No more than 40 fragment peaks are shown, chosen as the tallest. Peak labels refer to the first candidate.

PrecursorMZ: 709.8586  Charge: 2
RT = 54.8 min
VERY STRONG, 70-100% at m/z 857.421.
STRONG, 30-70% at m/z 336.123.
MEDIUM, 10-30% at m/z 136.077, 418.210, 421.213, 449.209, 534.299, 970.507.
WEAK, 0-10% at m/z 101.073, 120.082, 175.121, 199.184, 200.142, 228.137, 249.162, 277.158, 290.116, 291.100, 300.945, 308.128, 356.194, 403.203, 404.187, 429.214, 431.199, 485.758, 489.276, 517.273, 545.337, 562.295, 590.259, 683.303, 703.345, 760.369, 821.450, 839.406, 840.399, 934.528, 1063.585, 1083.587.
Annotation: 175.12 (y1 +R), 418.21 (y4 +AGD), 590.26 (y6 +GD), 703.35 (y7 +L), 760.37 (y8 +G), 857.42 (y9 +P), 429.21 (y9++), 970.51 (y10 +I), 485.76 (y10++), 1083.59 (y11 +I), 336.12 (b3 +N(deam)GY), 449.21 (b4 +I), 562.30 (b5 +I), 839.41 (y9-H2O), 840.40 (y9-NH3), 431.20 (b4-H2O), 308.13 (a3), 421.21 (a4), 534.30 (a5), 228.14 (internal-GLG), 249.16 (internal-YI-CO), 277.16 (internal-YI), 136.08 (Imm-Y)
Assignment: N(deam)GYIIPGLGDAGDR [near certain, 98%]
PTMs: deamidation on N1 | Calculated mass: 1417.6838 Da | Error: +13.3 ppm | Share of listed intensity explained: 88% | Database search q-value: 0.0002 | Order not fixed by the main ion series: N1-Y3, G9-D10, A11-D13

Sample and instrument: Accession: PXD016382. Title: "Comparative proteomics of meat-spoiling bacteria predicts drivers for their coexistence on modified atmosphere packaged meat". Recorded for this sample: material: bacterial cells; medium: meat simulation medium; time: exponential growth phase. For digestion, trypsin was used. Which instrument and fragmentation? Q Exactive HF-X and HCD.